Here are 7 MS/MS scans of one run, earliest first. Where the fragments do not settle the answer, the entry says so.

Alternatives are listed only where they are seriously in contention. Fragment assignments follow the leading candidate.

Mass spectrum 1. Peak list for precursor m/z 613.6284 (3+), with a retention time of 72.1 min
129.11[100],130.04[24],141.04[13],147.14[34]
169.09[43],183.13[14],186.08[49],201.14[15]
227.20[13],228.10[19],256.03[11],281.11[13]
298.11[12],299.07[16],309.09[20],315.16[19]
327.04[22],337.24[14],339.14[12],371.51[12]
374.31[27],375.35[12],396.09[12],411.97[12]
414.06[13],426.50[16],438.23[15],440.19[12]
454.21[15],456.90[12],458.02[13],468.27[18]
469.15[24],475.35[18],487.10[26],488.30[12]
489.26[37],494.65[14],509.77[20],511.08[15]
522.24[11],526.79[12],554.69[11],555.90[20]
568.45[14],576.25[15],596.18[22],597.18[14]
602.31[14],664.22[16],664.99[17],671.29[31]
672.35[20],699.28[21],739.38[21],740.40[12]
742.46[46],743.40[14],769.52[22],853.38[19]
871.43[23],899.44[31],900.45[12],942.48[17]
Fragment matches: y_1+ (147.14), y_3+ (374.31), y_4+ (489.26), y_5+ (602.31), y_6+ (769.52), b_2+ (186.08), b_3+ (315.16), b_6+ (671.29), y_1-H2O+ (129.11), y_7-H3PO4+ (742.46), y_8-H3PO4+ (871.43), y_9-H3PO4+ (942.48), b_2-NH3+ (169.09), b_3-NH3+ (298.11), y_7-H3PO4+ 13C (743.40)
Shortlist:
1. GQEVKEQAEAS(+79.97)IDNLK: 99%
Modified residues: phosphorylation on S11; Precursor mass error: +9.5 ppm; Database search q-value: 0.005; Organism: Saccharomyces cerevisiae; Precursor neutral mass: 1837.863 Da

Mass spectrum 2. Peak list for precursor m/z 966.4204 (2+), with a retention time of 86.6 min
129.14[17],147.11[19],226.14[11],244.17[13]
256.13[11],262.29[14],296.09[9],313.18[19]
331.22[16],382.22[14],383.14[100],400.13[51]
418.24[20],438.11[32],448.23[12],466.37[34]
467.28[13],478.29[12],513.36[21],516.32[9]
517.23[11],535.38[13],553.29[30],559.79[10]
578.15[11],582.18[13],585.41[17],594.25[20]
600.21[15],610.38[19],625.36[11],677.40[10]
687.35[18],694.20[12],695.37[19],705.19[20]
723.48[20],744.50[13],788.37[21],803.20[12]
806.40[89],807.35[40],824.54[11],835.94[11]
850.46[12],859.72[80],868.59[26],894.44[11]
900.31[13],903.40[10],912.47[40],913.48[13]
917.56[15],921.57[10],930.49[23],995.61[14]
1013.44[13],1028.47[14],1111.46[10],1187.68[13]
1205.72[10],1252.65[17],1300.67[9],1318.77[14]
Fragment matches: y_1+ (147.11), y_2+ (262.29), y_4+ (516.32), y_7+ (803.20), y_9+ (1028.47), b_5+ (466.37), b_6+ (553.29), b_7+ (610.38), b_8+ (723.48), y_1-H2O+ (129.14), y_2-H2O+ (244.17), y_3-H3PO4+ (331.22), y_4-H3PO4+ (418.24), y_9-H3PO4+ (930.49), b_5-H2O+ (448.23), b_6-H2O+ (535.38), b_9-H3PO4+ (806.40), b_10-H3PO4+ (903.40), b_13-H3PO4+ (1205.72), b_14-H3PO4+ (1318.77), a_8+ (695.37), y_10-H3PO4+ or b_11-H2O+ (1111.46), prec-H3PO4++ (917.56), b_5+ 13C (467.28), b_9-H3PO4+ 13C (807.35)
Shortlist:
1. IGGTHSGLT(+79.97)PQSSISS(+79.97)DK: 60%
2. IGGTHSGLT(+79.97)PQSSIS(+79.97)SDK: 20%
3. IGGTHSGLTPQS(+79.97)SISS(+79.97)DK: 10%
Too few site-determining ions to place the modification firmly.
Organism: Saccharomyces cerevisiae; Precursor neutral mass: 1930.826 Da

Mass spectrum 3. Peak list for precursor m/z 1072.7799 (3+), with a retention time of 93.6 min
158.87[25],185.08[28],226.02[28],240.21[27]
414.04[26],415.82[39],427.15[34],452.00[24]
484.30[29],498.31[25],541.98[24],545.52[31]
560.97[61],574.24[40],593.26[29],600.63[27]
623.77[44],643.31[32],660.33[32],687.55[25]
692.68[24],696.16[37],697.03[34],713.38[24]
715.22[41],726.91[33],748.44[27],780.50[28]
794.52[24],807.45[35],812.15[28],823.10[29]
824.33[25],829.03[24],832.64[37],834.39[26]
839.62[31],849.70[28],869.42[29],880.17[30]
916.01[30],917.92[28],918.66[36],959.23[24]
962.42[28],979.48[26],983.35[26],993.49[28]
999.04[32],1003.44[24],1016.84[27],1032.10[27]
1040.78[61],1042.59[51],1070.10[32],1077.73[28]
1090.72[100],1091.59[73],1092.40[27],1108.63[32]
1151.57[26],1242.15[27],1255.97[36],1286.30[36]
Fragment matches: y_5+ (574.24), y_8+ (993.49), y_9+ (1090.72), y_12++ (713.38), y_15++ (829.03), b_11++ (687.55), b_22++ (1242.15), b_12-H3PO4++ (696.16), y_9+ 13C (1091.59)
Shortlist:
1. M(+15.99)S(+79.97)DEEHTFETADAGSSATYPMQC(+57.02)SALRK: 30%
2. M(+15.99)SDEEHTFET(+79.97)ADAGSSATYPMQC(+57.02)SALRK: 20%
3. M(+15.99)SDEEHT(+79.97)FETADAGSSATYPMQC(+57.02)SALRK: 20%
4. M(+15.99)SDEEHTFETADAGSS(+79.97)ATYPMQC(+57.02)SALRK: 5%
Too few site-determining ions to place the modification firmly.
Precursor neutral mass: 3215.318 Da

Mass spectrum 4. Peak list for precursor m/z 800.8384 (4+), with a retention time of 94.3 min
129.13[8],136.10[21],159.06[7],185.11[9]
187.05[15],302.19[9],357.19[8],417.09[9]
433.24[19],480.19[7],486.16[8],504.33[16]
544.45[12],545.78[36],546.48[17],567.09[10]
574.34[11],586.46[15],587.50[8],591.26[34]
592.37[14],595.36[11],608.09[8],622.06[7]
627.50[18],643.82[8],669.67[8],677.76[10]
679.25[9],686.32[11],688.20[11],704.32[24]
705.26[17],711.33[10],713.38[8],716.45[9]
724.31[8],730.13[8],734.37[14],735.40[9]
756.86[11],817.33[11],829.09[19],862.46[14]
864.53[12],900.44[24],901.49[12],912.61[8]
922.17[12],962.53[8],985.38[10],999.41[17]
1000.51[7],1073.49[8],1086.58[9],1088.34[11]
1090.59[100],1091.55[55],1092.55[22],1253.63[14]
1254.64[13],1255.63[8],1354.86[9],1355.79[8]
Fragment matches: y_5+ (574.34), y_6+ (734.37), y_7+ (862.46), y_9+ (1090.59), y_9++ (545.78), y_10+ (1253.63), y_10++ (627.50), y_11+ (1354.86), y_12++ (713.38), y_13++ (756.86), y_15++ (829.09), y_16++ (864.53), y_17++ (922.17), y_1-H2O+ (129.13), y_6-H2O+ (716.45), y_9-NH3+ (1073.49), b_6-H3PO4+ (711.33), b_8-H3PO4++ (480.19), b_9-H3PO4+ (1088.34), b_10-H3PO4++ (595.36), b_12-H3PO4++ (688.20), imm Y (136.10), y_9+ 13C (1091.55), y_10+ 13C (1254.64), y_11+ 13C (1355.79)
Shortlist:
1. MS(+79.97)DEEHTFETADAGSSATYPMQC(+57.02)SALRK: 50%
2. MSDEEHT(+79.97)FETADAGSSATYPMQC(+57.02)SALRK: 40%
3. MSDEEHTFET(+79.97)ADAGSSATYPMQC(+57.02)SALRK: 10%
Too few site-determining ions to place the modification firmly.
Organism: Saccharomyces cerevisiae; Precursor neutral mass: 3199.324 Da

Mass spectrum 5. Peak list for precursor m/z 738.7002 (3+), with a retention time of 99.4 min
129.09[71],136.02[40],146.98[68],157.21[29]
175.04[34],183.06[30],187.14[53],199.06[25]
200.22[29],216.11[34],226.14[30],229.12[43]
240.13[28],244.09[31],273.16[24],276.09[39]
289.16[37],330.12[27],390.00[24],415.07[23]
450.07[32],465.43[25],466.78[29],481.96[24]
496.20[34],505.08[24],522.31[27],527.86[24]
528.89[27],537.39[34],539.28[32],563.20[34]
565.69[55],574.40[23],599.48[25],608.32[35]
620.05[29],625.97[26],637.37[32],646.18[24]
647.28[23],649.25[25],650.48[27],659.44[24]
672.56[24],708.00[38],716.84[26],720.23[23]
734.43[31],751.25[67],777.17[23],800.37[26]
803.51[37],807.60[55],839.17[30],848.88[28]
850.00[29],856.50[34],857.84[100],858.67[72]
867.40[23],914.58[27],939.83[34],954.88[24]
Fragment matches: y_1+ (146.98), y_2+ (276.09), y_6+ (734.43), y_12+++ (466.78), y_15++ (856.50), b_2+ (175.04), b_3+ (289.16), b_16++ (848.88), y_1-H2O+ (129.09), y_12-H3PO4++ (650.48), y_15-H3PO4++ (807.60), y_17-H3PO4++ (914.58)
Shortlist:
1. SSNITISNAVGRLS(+79.97)SEEIEK: 45%
2. SSNITIS(+79.97)NAVGRLSSEEIEK: 30%
3. SSNITISNAVGRLSS(+79.97)EEIEK: 20%
Too few site-determining ions to place the modification firmly.
Precursor neutral mass: 2213.079 Da

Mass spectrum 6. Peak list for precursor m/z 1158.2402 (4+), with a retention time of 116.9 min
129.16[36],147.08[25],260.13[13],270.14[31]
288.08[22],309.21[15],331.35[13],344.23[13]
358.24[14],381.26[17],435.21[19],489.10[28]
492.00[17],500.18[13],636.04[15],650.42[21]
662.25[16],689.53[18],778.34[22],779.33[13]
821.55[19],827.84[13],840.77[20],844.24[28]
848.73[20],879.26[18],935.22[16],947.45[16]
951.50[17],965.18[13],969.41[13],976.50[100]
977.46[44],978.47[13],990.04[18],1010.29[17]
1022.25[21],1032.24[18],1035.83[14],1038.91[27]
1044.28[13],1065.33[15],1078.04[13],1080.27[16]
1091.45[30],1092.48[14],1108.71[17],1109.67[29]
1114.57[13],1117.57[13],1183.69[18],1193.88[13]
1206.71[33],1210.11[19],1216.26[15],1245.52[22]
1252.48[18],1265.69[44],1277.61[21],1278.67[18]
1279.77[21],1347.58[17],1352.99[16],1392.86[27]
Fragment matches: y_1+ (147.08), y_5+ (650.42), y_6+ (778.34), y_7+ (879.26), y_8+ (976.50), y_9+ (1091.45), y_10+ (1206.71), y_11+ (1277.61), b_3+ (288.08), b_4+ (435.21), b_10+ (1114.57), b_27+++ (1080.27), y_1-H2O+ (129.16), b_3-H2O+ (270.14), y_2+ or a_3+ (260.13), y_6+ 13C (779.33), y_8+ 13C (977.46), y_9+ 13C (1092.48), y_11+ 13C (1278.67)
Shortlist:
1. SSIM(+15.99)TSNDDFKPTYEDEESRS(+79.97)LSS(+79.97)QNIDADDPTQFENLK: 5%
2. SSIM(+15.99)TSNDDFKPTYEDEESRS(+79.97)LS(+79.97)SQNIDADDPTQFENLK: 5%
3. SSIM(+15.99)TSNDDFKPTYEDEES(+79.97)RSLS(+79.97)SQNIDADDPTQFENLK: 5%
4. SSIM(+15.99)TSNDDFKPTYEDEES(+79.97)RSLSS(+79.97)QNIDADDPTQFENLK: 5%
Too few site-determining ions to place the modification firmly.
Precursor neutral mass: 4628.932 Da

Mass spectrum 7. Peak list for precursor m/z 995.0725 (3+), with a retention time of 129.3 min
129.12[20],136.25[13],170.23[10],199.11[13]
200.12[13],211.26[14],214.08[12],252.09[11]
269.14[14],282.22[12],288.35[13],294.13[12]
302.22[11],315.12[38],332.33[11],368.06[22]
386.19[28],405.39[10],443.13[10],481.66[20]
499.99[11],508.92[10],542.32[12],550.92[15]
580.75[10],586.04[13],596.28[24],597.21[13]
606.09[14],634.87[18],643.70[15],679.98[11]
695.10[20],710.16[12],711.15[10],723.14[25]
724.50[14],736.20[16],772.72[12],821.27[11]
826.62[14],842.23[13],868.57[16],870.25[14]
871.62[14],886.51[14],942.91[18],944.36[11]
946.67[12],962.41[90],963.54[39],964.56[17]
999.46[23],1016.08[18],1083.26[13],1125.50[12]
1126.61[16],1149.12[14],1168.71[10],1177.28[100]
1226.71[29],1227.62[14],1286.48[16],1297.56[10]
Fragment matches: y_2+ (288.35), y_10+ (1226.71), y_11+ (1297.56), y_13++ (736.20), b_6+ (821.27), b_6-H3PO4+ (723.14), b_9-H3PO4++ (550.92), b_11-H3PO4+ (1286.48), b_11-H3PO4++ (643.70), b_7-H3PO4+ or b_16-H2O++ (870.25), y_8-H2O+ or y_18++ (944.36), b_8-H3PO4+ or y_19-H2O++ (999.46), y_9+ or b_20++ (1125.50), imm Y (136.25), y_10+ 13C (1227.62)
Shortlist:
1. (+42.01)-S(+79.97)DEEHTFETADAGSSATYPMQC(+57.02)SALR: 75%
2. (+42.01)-SDEEHT(+79.97)FETADAGSSATYPMQC(+57.02)SALR: 25%
Too few site-determining ions to place the modification firmly.
Organism: Saccharomyces cerevisiae; Precursor neutral mass: 2982.196 Da

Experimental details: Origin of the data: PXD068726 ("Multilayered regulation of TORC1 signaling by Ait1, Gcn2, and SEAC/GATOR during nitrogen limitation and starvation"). The sample material stems from Saccharomyces cerevisiae. Proteins reduced/alkylated (TCEP, iodoacetamide), digested with LysC then trypsin, C18 desalted, phosphopeptides enriched with Ti(IV)-IMAC (flow-through kept for total protein); label-free LC-MS/MS on Orbitrap Fusion Lumos. Enzymatic digestion was performed using trypsin. The instrument used was Orbitrap Fusion Lumos. MS2 resolution: low (0.5 m/z tolerance).